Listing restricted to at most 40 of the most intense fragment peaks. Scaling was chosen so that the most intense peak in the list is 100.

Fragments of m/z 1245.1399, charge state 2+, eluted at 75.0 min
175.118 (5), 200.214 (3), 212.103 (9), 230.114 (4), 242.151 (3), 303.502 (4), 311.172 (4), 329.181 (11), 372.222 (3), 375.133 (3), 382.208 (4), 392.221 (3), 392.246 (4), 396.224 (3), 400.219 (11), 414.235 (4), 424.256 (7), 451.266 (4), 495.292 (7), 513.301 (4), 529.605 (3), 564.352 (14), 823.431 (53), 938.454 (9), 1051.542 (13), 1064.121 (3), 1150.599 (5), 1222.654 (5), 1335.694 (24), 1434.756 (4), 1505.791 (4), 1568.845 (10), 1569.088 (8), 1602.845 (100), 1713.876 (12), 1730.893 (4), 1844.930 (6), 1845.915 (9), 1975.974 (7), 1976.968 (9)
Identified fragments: 175.118 y1+ | 212.103 b3-H2O+ | 230.114 b3+ | 242.151 internal AVA | 311.172 b4-H2O+ | 329.181 b4+ | 372.222 a5+ | 375.133 internal MDQ | 382.208 b5-H2O+ | 396.224 internal QPAV | 400.219 b5+ | 451.266 y3+ | 495.292 b6-H2O+ | 513.301 b6+ | 564.352 y4+ | 823.431 y7+ | 938.454 y8+ | 1051.542 y9+ | 1150.599 y10+ | 1335.694 y12+ | 1434.756 y13+ | 1505.791 y14+ | 1602.845 y15+ | 1713.876 y16-NH3+ | 1730.893 y16+ | 1845.915 y17+ | 1976.968 y18+
Best candidate: ASAVALMDQPAVNAVIDGSDIIYR [0.99]
Monoisotopic mass: 2488.2632 Da
Precursor error: +0.8 ppm
Intensity explained: 84%
Bonds covered: 17 of 23
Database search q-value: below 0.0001
Protein match: Dihydrolipoyllysine-residue succinyltransferase component of 2-oxoglutarate dehydrogenase complex, mitochondrial (A0A3Q0KJW2)
Order taken from the database: A1-A3, N13-A14, G18-D20, I22-Y23

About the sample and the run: The sample was sourced from Schistosoma mansoni. Experimental condition: material: esophageal fragment; time: adult, 45 days after mouse infection. Enzyme: trypsin.